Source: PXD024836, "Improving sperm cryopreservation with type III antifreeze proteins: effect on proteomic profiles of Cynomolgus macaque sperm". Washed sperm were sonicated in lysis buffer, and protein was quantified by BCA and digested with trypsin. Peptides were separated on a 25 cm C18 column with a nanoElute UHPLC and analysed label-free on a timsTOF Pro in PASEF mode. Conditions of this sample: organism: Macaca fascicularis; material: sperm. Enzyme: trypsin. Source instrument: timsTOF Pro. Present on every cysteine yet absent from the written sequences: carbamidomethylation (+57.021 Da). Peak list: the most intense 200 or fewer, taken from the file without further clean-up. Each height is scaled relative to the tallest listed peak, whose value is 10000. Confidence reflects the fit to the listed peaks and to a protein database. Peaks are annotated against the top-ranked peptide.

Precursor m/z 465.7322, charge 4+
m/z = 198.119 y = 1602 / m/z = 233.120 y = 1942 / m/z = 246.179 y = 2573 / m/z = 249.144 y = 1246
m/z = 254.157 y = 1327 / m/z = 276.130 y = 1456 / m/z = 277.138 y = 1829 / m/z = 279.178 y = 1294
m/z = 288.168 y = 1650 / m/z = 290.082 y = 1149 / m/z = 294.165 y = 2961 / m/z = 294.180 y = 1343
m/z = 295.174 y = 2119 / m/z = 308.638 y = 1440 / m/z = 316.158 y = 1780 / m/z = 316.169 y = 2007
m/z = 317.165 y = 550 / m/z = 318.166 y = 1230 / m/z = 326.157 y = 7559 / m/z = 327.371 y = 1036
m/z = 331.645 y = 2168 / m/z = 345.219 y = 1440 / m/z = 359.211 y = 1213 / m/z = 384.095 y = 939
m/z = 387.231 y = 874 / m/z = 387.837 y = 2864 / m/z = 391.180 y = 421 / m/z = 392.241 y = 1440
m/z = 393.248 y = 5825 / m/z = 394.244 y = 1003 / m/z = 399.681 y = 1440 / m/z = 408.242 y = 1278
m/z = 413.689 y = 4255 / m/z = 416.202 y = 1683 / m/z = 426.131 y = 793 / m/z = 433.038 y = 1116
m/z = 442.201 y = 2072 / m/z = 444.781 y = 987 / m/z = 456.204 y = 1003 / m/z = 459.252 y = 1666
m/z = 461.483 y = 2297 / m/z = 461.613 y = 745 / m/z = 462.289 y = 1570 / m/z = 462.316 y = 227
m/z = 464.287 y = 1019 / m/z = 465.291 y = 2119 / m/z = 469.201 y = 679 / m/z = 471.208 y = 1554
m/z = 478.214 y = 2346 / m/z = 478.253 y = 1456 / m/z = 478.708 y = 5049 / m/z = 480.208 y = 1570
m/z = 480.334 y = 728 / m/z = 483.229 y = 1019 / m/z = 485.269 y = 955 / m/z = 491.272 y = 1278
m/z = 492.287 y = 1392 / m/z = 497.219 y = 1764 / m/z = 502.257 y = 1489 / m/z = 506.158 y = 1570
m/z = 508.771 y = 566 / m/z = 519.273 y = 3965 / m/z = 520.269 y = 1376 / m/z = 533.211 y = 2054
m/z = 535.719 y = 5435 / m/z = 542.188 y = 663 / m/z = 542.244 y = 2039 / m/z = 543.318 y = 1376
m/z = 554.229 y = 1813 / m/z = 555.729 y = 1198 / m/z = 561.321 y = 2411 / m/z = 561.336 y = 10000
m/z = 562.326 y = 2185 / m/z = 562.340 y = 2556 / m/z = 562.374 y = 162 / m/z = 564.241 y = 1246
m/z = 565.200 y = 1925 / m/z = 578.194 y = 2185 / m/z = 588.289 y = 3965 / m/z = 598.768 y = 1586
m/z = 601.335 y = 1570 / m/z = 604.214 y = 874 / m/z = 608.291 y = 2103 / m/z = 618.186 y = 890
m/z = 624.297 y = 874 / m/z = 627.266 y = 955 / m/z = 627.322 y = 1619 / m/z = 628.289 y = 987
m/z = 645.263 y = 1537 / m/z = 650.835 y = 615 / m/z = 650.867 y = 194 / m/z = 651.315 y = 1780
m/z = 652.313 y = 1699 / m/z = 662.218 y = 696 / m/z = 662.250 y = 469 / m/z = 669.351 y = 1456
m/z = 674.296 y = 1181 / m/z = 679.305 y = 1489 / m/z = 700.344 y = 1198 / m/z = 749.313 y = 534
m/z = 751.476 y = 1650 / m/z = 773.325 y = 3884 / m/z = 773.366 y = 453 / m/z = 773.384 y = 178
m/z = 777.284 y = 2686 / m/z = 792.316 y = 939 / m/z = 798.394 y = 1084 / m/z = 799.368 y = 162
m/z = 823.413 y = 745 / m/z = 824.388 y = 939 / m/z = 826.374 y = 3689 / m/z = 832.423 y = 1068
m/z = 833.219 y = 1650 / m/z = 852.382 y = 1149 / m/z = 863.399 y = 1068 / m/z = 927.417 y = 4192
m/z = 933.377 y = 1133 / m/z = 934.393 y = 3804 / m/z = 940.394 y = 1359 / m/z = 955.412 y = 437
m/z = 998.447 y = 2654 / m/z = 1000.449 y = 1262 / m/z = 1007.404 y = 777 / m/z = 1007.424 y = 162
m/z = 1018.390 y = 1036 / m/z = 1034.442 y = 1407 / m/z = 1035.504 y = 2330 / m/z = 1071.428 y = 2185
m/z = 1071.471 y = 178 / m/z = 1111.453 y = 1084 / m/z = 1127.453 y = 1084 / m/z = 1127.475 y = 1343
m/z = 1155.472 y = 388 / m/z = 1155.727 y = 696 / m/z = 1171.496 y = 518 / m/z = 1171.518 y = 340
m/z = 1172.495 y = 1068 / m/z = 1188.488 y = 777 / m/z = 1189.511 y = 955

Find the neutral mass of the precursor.
Taking the proton mass 1.00728 off the m/z and then multiplying by 4 gives 1858.900 Da.

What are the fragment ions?
246.179 [y2 +VK] | 393.248 [y3 +F] | 561.336 [y5 +PA] | 345.219 [y6 2+ +K] | 294.165 [b2 +HR] | 519.273 [b4 +PQ] | 679.305 [b5 +C] | 826.374 [b6 +F] | 413.689 [b6 2+] | 276.130 [b6 3+] | 955.412 [b7 +E] | 478.214 [b7 2+] | 535.719 [b8 2+ +D] | 1171.496 [b9 +T] | 387.231 [y7-NH3 2+] | 508.771 [y9-H2O 2+] | 277.138 [b2-NH3] | 331.645 [b5-NH3 2+] | 469.201 [b7-H2O 2+] | 799.368 [b13-NH3 2+] | 927.417 [a7] | 461.483 [precursor-NH3 4+] | 533.211 [internal PQCF] | 542.244 [internal RPQC] | 565.200 [internal QCFE] | 777.284 [internal PQCFED] | 562.340 [y5 isotope]

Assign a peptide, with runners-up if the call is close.
  HRPQCFEDTKPAFVK (prob. 99%)

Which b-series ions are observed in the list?
b2, b4, b5, b6, b7, b8 and b9.

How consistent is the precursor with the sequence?
Since the calculated m/z is 465.7360, the error works out to -8.1 ppm.

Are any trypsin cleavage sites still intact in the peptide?
It has none.

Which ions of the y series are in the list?
y2, y3, y5 and y6.